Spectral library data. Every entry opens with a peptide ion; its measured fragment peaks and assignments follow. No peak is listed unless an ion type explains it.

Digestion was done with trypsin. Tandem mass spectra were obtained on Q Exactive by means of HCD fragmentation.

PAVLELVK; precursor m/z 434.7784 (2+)
70.066 511 (P immonium)
72.081 999 (V immonium)
84.081 49 (K-NH3 immonium)
86.097 593 (L/I immonium)
102.055 16 (E immonium)
129.102 144 (y1-H2O)
130.086 85 (y1-NH3)
141.102 183 (a2)
147.113 155 (y1)
169.097 192 (b2)
246.180 20 (y2)
268.165 48 (b3)
356.219 16 (int LEL)
359.265 18 (y3)
413.240 16 (int AVLE)
455.289 21 (int VLEL)
488.306 36 (y4)
510.293 59 (b5)
601.390 47 (y5)
700.458 96 (y6)
771.500 86 (y7)
Posterior probability: 99%

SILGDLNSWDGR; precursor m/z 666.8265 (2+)
173.128 999 (a2)
175.118 191 (y1)
201.123 659 (b2)
232.140 250 (y2)
286.139 220 (int LGD)
533.244 82 (y4)
566.773 102 (y10++)
620.274 155 (y5)
734.319 329 (y6)
847.404 247 (y7)
962.427 140 (y8)
1019.451 616 (y9)
1132.534 412 (y10)
Posterior probability: 90%

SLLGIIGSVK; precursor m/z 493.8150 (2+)
72.081 209 (V immonium)
84.081 52 (K-NH3 immonium)
86.097 896 (L/I immonium)
129.102 60 (y1-H2O)
130.086 38 (y1-NH3)
143.118 41 (int LG-CO)
147.113 83 (y1)
171.113 55 (int LG)
173.128 999 (a2)
183.112 21 (b2-H2O)
199.180 52 (int LL-CO)
201.123 519 (b2)
227.174 25 (int LL)
246.179 22 (y2)
258.144 29 (int IGS)
284.196 38 (int LLG)
296.197 44 (b3-H2O)
314.207 47 (b3)
333.212 23 (y3)
353.217 25 (b4-H2O)
371.229 38 (b4)
390.234 120 (y4)
393.755 33 (y8++)
503.318 159 (y5)
616.403 59 (y6)
673.423 472 (y7)
786.506 367 (y8)
Posterior probability: 99%